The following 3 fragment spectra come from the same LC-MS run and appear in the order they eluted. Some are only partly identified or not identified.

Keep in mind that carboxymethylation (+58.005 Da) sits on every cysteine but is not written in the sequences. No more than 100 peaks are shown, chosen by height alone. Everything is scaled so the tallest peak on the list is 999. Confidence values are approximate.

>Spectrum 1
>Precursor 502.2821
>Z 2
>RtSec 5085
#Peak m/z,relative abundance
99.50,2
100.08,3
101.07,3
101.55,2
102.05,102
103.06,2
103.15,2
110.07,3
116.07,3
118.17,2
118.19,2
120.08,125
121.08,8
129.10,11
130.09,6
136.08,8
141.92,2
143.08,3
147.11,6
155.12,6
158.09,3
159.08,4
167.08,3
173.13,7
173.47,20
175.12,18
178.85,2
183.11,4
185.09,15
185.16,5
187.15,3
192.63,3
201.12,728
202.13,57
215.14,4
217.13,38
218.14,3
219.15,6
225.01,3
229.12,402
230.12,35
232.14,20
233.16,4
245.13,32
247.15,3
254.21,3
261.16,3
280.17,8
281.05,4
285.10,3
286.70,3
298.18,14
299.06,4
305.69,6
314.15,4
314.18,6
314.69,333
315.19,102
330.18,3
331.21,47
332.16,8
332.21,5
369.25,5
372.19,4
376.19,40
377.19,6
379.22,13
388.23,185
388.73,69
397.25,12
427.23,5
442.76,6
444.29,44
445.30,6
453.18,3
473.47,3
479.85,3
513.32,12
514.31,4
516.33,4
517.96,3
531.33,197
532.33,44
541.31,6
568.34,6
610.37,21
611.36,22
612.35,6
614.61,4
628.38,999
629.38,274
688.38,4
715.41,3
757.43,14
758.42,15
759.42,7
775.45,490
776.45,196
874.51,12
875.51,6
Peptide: unknown

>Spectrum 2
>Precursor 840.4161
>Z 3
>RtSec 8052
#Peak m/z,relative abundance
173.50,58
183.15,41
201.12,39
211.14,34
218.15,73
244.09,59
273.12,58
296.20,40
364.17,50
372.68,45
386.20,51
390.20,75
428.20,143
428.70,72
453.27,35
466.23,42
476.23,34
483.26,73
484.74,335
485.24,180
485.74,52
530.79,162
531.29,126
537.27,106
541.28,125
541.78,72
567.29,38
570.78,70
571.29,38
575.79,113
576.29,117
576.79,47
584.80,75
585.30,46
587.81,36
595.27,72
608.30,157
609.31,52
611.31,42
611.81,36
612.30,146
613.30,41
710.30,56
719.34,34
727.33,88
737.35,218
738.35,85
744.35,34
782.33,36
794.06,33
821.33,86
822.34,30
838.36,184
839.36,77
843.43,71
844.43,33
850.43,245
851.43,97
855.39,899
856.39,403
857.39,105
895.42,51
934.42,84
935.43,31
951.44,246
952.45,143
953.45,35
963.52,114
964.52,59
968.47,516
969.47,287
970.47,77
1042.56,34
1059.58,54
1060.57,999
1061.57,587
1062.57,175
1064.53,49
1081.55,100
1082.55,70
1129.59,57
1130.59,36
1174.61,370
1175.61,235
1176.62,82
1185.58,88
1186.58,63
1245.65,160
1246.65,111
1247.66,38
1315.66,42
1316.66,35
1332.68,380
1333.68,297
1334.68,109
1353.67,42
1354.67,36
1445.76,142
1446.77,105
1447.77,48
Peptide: not identified

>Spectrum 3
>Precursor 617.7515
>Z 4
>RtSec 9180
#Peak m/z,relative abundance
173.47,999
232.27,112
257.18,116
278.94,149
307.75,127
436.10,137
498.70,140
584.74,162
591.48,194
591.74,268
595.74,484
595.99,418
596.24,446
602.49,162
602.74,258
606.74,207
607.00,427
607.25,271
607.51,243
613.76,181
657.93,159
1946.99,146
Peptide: unknown

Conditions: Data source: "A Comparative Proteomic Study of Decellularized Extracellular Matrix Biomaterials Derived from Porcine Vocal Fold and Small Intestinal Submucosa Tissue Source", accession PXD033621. The sample material stems from Sus scrofa. The study compares the proteomes of decellularized extracellular matrix (dECM) biomaterials from two porcine tissue sources. Native vocal fold tissue, vocal fold dECM, and a commercial small intestinal submucosa dECM were each analysed in six runs. Sample details: material: vocal fold; treatment: native (not decellularized). Proteins were subjected to digestion with trypsin. Spectrometer: Orbitrap Fusion.